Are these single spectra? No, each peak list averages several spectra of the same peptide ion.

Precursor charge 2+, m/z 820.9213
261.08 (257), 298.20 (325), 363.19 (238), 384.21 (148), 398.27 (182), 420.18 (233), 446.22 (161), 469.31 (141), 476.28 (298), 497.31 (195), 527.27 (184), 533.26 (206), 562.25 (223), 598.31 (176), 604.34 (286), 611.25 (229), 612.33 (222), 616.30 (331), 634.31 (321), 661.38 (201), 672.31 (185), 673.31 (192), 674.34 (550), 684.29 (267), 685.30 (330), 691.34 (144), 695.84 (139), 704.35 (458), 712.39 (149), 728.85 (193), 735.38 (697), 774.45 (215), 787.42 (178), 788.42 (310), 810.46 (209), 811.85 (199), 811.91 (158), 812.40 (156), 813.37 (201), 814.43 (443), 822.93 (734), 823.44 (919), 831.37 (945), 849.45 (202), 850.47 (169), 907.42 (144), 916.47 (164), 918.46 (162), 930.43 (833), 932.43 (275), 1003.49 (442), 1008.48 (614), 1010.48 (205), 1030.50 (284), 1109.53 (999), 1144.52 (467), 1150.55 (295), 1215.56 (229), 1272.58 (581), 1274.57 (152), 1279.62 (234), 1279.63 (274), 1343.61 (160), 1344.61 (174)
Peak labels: y5 at 684.29, y6 +F at 831.37, y7 +V at 930.43, y9 +DV at 1144.52, y10 +A at 1215.56, y11 +G at 1272.58, y12 +A at 1343.61, y12^2 at 672.31, y13^2 +L at 728.85, b3 +LAL at 298.20, b6 +AGA at 497.31, b7 +D at 612.33, b9 +VV at 810.46, a6 at 469.31, precursor-H2O^2 at 811.91, precursor-NH3^2 at 812.40, y12 13C at 1344.61
Hits:
  LALAGADVVFC(+57.02)DVYK (99%)
Modifications: carbamidomethylation on C11
Elemental formula: C75H117N17O22S
Bonds covered: 9 of 14
Order not fixed by the main ion series: L1-A2, C11-K15

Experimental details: The material is from Zea mays. Fragmentation = CID.